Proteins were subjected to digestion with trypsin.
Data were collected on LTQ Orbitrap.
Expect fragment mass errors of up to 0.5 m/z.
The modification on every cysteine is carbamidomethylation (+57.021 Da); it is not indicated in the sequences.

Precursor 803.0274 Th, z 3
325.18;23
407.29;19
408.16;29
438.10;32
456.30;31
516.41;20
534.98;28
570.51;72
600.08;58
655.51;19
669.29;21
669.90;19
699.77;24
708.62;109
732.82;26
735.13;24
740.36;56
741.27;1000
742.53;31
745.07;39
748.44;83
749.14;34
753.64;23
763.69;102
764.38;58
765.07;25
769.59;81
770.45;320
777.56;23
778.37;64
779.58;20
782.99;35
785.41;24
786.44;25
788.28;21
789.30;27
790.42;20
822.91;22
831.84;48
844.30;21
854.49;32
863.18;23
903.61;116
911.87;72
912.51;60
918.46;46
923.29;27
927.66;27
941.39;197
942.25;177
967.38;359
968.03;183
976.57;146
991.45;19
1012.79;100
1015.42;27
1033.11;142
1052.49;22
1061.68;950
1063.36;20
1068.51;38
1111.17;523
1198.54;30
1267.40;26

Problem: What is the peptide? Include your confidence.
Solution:
1) SVVGIECS[Phospho]PAES[Phospho]PERELFLK (confidence 99%)

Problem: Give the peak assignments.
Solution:
741.27: y18³⁺
1061.68: y17²⁺
1111.17: y18²⁺
967.38: y15-H2O²⁺
770.45: precursor-H3PO4³⁺
976.57: y15²⁺
1033.11: y16²⁺
1012.79: y17-H3PO4²⁺
748.44: y12²⁺
911.87: y14²⁺
831.84: y13²⁺
782.99: y13-H3PO4²⁺
456.30: b5
1198.54: y9
927.66: y15-H3PO4²⁺
863.18: y14-H3PO4²⁺
407.29: y3